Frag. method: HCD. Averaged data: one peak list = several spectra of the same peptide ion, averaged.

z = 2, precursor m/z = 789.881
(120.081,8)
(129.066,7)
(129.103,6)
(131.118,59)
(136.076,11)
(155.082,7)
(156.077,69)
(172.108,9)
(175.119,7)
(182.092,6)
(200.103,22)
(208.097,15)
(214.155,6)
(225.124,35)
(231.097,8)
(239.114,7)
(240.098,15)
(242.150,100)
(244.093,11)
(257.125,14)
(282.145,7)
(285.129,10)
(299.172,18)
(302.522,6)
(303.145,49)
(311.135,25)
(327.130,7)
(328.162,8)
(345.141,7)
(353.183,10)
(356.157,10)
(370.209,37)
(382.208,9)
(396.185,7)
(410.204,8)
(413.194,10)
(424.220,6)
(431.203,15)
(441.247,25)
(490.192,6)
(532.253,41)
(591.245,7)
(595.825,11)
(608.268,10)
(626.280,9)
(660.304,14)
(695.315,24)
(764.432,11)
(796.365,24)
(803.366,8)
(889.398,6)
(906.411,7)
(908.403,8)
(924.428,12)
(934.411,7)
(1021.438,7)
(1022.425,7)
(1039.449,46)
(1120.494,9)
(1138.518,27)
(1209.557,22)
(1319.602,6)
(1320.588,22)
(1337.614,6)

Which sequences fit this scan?
LQQAVDQTYTQFH
Probability correct: 0.99

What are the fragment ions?
156.077 is y1; 303.145 is y2; 431.203 is y3; 532.253 is y4; 695.315 is y5; 796.365 is y6; 924.428 is y7; 1039.449 is y8; 1138.518 is y9; 1209.557 is y10; 1337.614 is y11; 242.150 is b2; 370.209 is b3; 441.247 is b4; 413.194 is y3-H2O; 906.411 is y7-H2O; 1021.438 is y8-H2O; 1022.425 is y8-NH3; 1319.602 is y11-H2O; 1320.588 is y11-NH3; 660.304 is y11-H2O^2; 225.124 is b2-NH3; 353.183 is b3-NH3; 424.220 is b4-NH3; 214.155 is a2; 172.108 is internal QA-CO; 200.103 is internal QA; 244.093 is internal DQ; 257.125 is internal QQ; 299.172 is internal QAV; 327.130 is internal DQT-H2O; 328.162 is internal QQA; 345.141 is internal DQT; 120.081 is imm F; 136.076 is imm Y

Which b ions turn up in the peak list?
b2, b3 and b4.

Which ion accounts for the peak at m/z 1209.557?
The signal at m/z 1209.557 is annotated y10: the last 10 residues (AVDQTYTQFH), charge 1+.

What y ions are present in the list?
y1, y2, y3, y4, y5, y6, y7, y8, y9, y10 and y11.

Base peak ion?
mz=242.150; ion=b2; description=the first 2 residues (LQ), charge 1+